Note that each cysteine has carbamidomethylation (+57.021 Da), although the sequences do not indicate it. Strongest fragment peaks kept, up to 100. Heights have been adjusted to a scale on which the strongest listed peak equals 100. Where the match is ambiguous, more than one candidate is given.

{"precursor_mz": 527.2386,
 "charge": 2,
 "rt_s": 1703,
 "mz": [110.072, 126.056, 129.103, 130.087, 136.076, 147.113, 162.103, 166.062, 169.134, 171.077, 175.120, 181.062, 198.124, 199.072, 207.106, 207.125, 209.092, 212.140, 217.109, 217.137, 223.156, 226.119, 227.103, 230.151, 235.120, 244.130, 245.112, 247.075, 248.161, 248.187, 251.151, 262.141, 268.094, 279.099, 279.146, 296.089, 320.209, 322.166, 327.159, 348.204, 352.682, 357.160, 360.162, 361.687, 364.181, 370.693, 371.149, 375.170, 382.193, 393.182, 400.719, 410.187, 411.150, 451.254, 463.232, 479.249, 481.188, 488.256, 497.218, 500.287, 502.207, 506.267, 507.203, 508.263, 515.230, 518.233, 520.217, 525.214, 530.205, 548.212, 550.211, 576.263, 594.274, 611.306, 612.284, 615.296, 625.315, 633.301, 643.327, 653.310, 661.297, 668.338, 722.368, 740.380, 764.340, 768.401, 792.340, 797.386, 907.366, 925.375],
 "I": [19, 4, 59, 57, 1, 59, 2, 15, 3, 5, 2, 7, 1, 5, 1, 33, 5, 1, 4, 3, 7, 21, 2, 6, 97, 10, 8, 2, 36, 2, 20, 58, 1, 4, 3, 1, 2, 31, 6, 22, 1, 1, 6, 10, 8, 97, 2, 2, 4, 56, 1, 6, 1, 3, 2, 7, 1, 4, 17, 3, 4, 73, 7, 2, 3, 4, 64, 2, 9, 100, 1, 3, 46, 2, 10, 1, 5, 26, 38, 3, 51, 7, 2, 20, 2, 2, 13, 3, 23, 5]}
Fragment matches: {"110.072": "imm(H)", "129.103": "y1-H2O", "130.087": "y1-NH3", "147.113": "y1", "171.077": "a2", "181.062": "b2-H2O", "199.072": "b2", "207.125": "int(PH-CO)", "223.156": "int(HL-CO)", "235.120": "int(PH)", "244.130": "y2-H2O", "245.112": "y2-NH3", "247.075": "int(MD)", "251.151": "int(HL)", "262.141": "y2", "296.089": "b3-H2O", "322.166": "y5²⁺", "348.204": "int(PHL)", "360.162": "int(LMD)", "361.687": "y6-H2O²⁺", "370.693": "y6²⁺", "375.170": "y3-H2O", "382.193": "int(HLM)", "393.182": "y3", "411.150": "b4", "463.232": "int(DPHL)", "479.249": "int(PHLM)", "488.256": "y4-H2O", "497.218": "int(HLMD)", "506.267": "y4", "518.233": "precursor-H2O²⁺", "520.217": "a5", "530.205": "b5-H2O", "548.212": "b5", "594.274": "int(PHLMD)", "625.315": "y5-H2O", "633.301": "a6", "643.327": "y5", "661.297": "b6", "722.368": "y6-H2O", "740.380": "y6", "764.340": "a7", "792.340": "b7", "907.366": "b8"}
Proposed peptide: [Gln->pyro-Glu]-QSDPHLMDK
Chance of being right: 99%
Modifications: cyclisation to pyroglutamate on the N-terminus
Elemental formula: C44H68N12O16S
Organism: Homo sapiens
Measured neutral mass: 1052.463 Da
Order not fixed by the main ion series: Q1-S2

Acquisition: The sample was obtained from Homo sapiens. Protease: trypsin. Fragmentation mode: HCD.